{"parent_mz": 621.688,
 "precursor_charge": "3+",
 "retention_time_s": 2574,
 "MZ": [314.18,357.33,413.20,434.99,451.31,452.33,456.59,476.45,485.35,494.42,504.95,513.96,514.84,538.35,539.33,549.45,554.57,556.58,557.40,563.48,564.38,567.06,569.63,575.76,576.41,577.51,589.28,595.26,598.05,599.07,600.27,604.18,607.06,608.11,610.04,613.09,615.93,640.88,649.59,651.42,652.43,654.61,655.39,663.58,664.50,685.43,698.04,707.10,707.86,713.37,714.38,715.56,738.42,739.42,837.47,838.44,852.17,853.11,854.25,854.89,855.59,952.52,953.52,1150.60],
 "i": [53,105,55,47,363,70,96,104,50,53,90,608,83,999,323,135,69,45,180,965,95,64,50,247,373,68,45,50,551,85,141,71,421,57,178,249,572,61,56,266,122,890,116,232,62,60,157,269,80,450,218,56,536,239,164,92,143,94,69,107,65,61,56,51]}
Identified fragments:
y1 +K[+304.2071]: 451.31
y2 +S: 538.35
y3 +I: 651.42
y4 +S: 738.42
y5 +V: 837.47
y6 +D: 952.52
y8 +PT: 1150.60
y8++: 575.76
b4: 713.37
b4++: 357.33
b6++ +PT: 456.59
b7++ +D: 513.96
b8++ +V: 563.48
b9++ +S: 607.06
b10++ +I: 663.58
b11++ +S: 707.10
b7-H2O++: 504.95
b9-H2O++: 598.05
b10-H2O++: 654.61
b11-H2O++: 698.04
a4: 685.43
precursor-H2O+++: 615.93
y1 iso1: 452.33
y2 iso1: 539.33
y3 iso1: 652.43
b4 iso1: 714.38
y4 iso1: 739.42
y5 iso1: 838.44
ID: [+304.2071]-EAAHPTDVSISK[+304.2071] (99%)
Calculated monoisotopic mass: 1862.0395 Da; Matched intensity: 73%; Bond coverage: 7 of 11; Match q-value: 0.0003; From protein: Transforming acidic coiled-coil-containing protein 2 (TACC2, O95359); Precursor neutral mass: 1862.042 Da; Order not fixed by the main ion series: E1-H4, P5-T6

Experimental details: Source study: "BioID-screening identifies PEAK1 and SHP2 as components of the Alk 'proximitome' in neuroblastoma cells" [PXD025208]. The sample was taken from Homo sapiens. The study used BioID proximity labelling to identify proteins near the receptor tyrosine kinase ALK in neuroblastoma cells. Cells expressing inducible ALK-BirA* fusions were stimulated with ALKAL ligands with or without the ALK inhibitor lorlatinib. Biotinylated proteins were pulled down and quantified by TMT multiplexing. Digest: trypsin. These are CID spectra acquired on Orbitrap Fusion Lumos. Fragment m/z values are accurate only to about 0.5.